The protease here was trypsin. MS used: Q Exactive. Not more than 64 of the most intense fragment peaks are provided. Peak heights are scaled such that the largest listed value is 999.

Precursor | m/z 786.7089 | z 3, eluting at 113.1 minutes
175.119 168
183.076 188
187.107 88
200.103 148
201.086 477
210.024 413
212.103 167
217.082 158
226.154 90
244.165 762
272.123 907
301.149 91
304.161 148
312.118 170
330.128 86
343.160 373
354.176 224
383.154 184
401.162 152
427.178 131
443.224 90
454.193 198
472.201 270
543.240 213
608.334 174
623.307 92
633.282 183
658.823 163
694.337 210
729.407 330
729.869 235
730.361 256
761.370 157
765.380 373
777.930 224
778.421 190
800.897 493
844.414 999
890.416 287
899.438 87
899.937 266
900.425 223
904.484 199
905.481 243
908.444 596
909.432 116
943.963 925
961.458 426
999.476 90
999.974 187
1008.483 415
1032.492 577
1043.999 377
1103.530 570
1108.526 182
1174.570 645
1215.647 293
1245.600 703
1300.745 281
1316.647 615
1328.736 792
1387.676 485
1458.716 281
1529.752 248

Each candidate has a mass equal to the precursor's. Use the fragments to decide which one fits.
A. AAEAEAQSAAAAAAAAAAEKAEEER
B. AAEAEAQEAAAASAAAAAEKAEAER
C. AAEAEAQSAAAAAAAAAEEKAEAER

A
Compare the matched b and y ions: 29 for A, 12 for B and 27 for C.

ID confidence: 99%
Fragment ions:
y1	175.12
AE-H2O internal	183.08
AQ internal	200.10
AE internal	201.09
b3	272.12
SAAA internal	301.15
y2	304.16
EAE-H2O internal	312.12
EAE internal	330.13
b4	343.16
AEAE internal	401.16
b5-H2O	454.19
b5	472.20
b6	543.24
y12++	623.31
y5	633.28
y13++	658.82
y14++	694.34
y6	761.37
y16++	765.38
y17++	800.90
y18++	844.41
y7	890.42
y19-H2O++	899.44
y19-NH3++	899.94
y19++	908.44
y20++	943.96
y8	961.46
y21-H2O++	999.48
y21-NH3++	999.97
y21++	1008.48
y9	1032.49
y22++	1044.00
y10	1103.53
y23++	1108.53
y11	1174.57
y12	1245.60
y13	1316.65
y14	1387.68
y15	1458.72
y16	1529.75